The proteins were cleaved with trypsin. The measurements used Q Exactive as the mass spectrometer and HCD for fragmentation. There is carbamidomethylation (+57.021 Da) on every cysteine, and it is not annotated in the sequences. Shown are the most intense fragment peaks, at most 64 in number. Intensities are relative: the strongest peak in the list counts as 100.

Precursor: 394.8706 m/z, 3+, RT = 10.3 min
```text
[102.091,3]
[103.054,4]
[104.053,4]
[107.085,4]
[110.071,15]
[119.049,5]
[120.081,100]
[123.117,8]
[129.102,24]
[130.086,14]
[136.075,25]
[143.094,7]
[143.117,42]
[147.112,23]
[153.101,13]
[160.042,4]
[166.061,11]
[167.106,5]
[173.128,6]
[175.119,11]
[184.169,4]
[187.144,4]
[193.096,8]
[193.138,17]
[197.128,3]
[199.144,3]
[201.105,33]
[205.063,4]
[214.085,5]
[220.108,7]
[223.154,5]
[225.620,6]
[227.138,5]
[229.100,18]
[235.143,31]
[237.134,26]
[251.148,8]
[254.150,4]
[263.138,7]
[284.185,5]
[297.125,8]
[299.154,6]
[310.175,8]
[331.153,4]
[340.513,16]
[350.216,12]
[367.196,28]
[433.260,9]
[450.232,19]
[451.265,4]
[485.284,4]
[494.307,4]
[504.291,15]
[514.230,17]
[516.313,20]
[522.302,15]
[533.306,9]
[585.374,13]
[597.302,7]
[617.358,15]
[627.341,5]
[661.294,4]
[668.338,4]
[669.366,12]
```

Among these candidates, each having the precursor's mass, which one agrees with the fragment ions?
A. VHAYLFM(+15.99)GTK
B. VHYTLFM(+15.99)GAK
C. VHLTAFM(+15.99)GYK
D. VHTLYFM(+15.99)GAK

Choose C, VHLTAFM(+15.99)GYK. Matched b and y ion counts: 2 for A, 2 for B, 11 for C and 3 for D.

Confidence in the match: 0.99
Ion assignments:
- 147.112: y1
- 310.175: y2
- 367.196: y3
- 514.230: y4
- 661.294: y5
- 331.153: y5++
- 237.134: b2
- 350.216: b3
- 451.265: b4
- 522.302: b5
- 669.366: b6
- 129.102: y1-H2O
- 130.086: y1-NH3
- 450.232: y4-CH4SO
- 597.302: y5-CH4SO
- 299.154: y5-CH4SO++
- 668.338: y6-CH4SO
- 504.291: b5-H2O
- 494.307: a5
- 205.063: internal M(+15.99)G
- 223.154: internal HL-CO
- 251.148: internal HL
- 104.053: imm M
- 110.071: imm H
- 120.081: imm F
- 136.075: imm Y